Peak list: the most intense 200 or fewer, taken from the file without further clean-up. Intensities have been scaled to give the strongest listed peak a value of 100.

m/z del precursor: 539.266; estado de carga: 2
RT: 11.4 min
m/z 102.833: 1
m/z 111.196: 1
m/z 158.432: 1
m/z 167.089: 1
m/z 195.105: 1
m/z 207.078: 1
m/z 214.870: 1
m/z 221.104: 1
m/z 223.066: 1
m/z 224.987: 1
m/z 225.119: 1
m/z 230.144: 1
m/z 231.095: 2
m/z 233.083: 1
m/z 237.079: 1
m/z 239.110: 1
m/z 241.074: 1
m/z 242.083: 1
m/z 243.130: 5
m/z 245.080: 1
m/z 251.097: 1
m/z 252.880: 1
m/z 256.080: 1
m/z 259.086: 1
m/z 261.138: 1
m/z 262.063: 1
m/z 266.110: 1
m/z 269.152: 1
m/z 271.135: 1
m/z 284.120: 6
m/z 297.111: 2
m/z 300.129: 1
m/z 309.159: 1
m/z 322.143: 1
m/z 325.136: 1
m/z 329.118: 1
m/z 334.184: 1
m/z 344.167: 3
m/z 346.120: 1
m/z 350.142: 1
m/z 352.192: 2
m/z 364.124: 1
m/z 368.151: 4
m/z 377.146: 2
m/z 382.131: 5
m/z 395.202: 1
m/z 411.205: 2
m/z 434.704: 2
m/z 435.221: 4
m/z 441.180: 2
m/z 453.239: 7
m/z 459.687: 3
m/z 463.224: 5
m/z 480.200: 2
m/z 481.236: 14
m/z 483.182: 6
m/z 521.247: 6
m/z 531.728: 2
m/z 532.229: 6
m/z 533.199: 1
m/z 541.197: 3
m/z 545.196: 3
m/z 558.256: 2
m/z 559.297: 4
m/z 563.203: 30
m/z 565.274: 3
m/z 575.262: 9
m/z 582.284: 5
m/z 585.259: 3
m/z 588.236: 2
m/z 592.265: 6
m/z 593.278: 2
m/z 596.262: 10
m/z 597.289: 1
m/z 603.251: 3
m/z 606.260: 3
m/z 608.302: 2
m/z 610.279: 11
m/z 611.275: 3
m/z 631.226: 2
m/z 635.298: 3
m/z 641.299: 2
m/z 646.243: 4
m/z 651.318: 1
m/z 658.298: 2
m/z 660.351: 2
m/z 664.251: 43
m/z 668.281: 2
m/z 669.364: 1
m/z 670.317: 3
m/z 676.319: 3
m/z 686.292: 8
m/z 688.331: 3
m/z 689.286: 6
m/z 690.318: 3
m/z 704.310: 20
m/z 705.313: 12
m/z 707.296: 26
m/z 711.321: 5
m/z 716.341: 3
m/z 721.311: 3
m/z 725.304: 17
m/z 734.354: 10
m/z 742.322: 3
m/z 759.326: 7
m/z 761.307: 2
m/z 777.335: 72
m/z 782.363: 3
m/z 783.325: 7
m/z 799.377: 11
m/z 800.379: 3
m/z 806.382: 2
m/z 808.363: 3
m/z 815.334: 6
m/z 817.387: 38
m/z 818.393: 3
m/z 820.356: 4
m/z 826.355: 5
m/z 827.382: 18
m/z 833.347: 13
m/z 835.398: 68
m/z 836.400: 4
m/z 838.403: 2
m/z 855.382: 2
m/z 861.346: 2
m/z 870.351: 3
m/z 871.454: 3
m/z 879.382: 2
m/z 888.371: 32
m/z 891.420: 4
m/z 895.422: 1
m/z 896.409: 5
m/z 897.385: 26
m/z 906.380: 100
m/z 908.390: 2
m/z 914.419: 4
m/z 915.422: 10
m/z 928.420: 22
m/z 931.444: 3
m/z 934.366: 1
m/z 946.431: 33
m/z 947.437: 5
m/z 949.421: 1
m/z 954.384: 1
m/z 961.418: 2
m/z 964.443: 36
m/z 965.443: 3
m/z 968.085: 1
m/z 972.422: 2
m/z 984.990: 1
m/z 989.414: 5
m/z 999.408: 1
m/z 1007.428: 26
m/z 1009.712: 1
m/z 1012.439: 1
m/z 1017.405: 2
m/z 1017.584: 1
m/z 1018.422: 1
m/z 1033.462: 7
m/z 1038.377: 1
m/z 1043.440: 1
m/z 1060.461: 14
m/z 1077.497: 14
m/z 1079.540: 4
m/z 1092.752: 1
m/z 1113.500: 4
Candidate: IETKSEEEL
Conf.: 99%
PTMs: none; Monoisotopic mass: 1076.5237 Da; Explained intensity: 25%; Bond coverage: 8 of 8; From protein: Serine/threonine-protein kinase 10 (STK10, O94804); Species: Homo sapiens; Order not fixed by the main ion series: none
Annotation: y2 (261.138), y5 (606.260), y6 (734.354), y7 (835.398), y8 (964.443), b2 (243.130), b5 (559.297), b6 (688.331), b7 (817.387), b8 (946.431), y5-H2O (588.236), y6-H2O (716.341), b2-H2O (225.119), b7-H2O (799.377), b8-H2O (928.420), a6 (660.351), int(SEE) (346.120), b7-H2O M+1 (800.379), b7 M+1 (818.393), y7 M+1 (836.400), b8 M+1 (947.437), y8 M+1 (965.443)
Apparently also in the isolation window: ATELTHEDY (2+, m/z 539.73): y2 (297.111), y4 (563.203), y5 (664.251), y6 (777.335), b7 (782.363), b8 (897.385), y7 (906.380), y8 (1007.428)

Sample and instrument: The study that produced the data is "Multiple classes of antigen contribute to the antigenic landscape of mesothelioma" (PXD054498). Derived from Homo sapiens. Conditions of this sample: material: pleural effusion cells; clinical group: epithelioid malignant pleural mesothelioma; extract: HLA class I peptides (W6/32 immunoprecipitation). Digestion: none; peptides measured without protease treatment. The peptides were measured on Bruker Daltonics timsTOF series.